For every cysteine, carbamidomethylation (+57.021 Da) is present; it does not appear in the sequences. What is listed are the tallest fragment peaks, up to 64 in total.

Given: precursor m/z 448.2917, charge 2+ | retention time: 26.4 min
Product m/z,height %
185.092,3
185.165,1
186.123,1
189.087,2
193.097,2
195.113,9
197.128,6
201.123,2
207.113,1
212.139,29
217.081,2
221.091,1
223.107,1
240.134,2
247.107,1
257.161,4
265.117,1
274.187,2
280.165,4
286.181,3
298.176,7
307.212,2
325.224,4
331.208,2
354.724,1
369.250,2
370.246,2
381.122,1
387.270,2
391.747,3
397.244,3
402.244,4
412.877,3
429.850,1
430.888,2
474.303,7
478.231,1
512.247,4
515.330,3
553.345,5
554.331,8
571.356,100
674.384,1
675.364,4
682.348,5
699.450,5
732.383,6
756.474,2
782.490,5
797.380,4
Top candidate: [Delta:H(2)C(2)]-LGKPSLVR [70%]
Measured neutral mass: 894.569 Da
Ions assigned: 185.092: internal PS, 186.123: internal GK, 197.128: b2, 201.123: internal SL, 257.161: y2-NH3, 274.187: y2, 280.165: internal PSL-H2O, 286.181: y5++, 298.176: internal PSL, 307.212: b3-H2O, 325.224: b3, 370.246: y3-NH3, 387.270: y3, 397.244: internal PSLV, 474.303: y4, 553.345: y5-H2O, 554.331: y5-NH3, 571.356: y5, 699.450: y6, 756.474: y7

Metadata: The proteins were cleaved with trypsin. Recorded with HCD fragmentation (instrument: Q Exactive).